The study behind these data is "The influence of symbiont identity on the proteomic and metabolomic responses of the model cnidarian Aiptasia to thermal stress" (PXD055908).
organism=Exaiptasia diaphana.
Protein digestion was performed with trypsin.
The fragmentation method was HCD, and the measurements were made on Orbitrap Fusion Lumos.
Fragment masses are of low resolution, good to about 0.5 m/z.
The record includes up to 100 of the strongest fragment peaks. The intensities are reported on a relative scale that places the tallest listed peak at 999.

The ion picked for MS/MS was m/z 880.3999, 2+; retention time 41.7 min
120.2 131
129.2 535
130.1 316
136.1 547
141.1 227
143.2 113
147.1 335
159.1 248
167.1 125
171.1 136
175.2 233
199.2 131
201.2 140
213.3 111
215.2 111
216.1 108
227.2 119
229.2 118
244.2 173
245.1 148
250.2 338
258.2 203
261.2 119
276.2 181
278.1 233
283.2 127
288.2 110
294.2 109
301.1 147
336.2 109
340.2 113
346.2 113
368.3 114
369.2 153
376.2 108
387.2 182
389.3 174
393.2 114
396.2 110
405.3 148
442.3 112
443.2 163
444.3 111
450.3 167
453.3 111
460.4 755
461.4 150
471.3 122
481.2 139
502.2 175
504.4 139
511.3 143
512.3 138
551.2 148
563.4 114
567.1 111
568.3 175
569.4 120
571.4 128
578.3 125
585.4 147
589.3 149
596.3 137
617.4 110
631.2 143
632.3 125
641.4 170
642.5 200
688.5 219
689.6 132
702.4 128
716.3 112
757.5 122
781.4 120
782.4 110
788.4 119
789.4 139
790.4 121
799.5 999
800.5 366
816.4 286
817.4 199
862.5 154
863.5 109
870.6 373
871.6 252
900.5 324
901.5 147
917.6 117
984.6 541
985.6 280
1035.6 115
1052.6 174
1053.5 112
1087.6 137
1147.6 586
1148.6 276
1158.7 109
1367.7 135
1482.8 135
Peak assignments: 175.2 y1 +R; 276.2 y2 +T; 460.4 y4 +PS; 589.3 y5 +E; 702.4 y6 +L; 799.5 y7 +P; 870.6 y8 +A; 984.6 y9 +N; 1147.6 y10 +Y; 1367.7 y12 +GY; 1482.8 y13 +D; 278.1 b2 +NY; 393.2 b3 +D; 450.3 b4 +G; 258.2 y2-H2O; 346.2 y3-NH3; 443.2 y4-NH3; 781.4 y7-H2O; 261.2 b2-NH3; 376.2 b3-NH3; 250.2 a2; 585.4 a5; 136.1 immonium Y; 461.4 y4 isotope; 800.5 y7 isotope; 985.6 y9 isotope; 1148.6 y10 isotope
Best match: NYDGYYNAPLEPSTR
How sure: very high
Modifications: none
Formula: C78H110N20O27
Error: +0.2 ppm
Intensity explained: 41%
Backbone bonds with an ion: 12 of 14
Protein: protein-tyrosine-phosphatase (A0A913YQ92)
Observed mass: 1758.785 Da
Order not shown by the fragments: N1-Y2, P12-S13